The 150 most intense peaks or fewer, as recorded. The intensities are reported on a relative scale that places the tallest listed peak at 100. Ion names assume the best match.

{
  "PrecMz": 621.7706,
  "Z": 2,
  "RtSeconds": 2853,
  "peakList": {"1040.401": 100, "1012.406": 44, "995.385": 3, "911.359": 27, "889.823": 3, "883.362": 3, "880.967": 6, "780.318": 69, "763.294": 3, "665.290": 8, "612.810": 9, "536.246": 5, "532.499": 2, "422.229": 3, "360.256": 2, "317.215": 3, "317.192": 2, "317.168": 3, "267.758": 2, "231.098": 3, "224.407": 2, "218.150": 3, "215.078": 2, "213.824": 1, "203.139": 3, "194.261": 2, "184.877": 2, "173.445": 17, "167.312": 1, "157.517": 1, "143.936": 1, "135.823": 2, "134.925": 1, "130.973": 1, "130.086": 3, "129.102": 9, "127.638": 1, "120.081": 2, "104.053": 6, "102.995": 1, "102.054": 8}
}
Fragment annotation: 203.14: y2 +IA, 536.25: b4, 665.29: b5 +E, 780.32: b6 +D, 911.36: b7 +M, 1040.40: b8 +E, 763.29: b6-NH3, 883.36: a7, 1012.41: a8, 102.05: immonium E, 104.05: immonium M
Plausible peptides:
#1 RSYEEDMEIA	0.99
Mods: none | Elemental formula: C51H79N13O21S | Bonds covered: 5 of 9 | Protein: RNA helicase aquarius (AQR, O60306) | Stretches of unproven order: R1-E4, I9-A10

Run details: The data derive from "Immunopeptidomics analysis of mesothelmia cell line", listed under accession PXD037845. Sample species: Homo sapiens. No protease digestion was performed before the peptides were measured. Acquired on Orbitrap Fusion.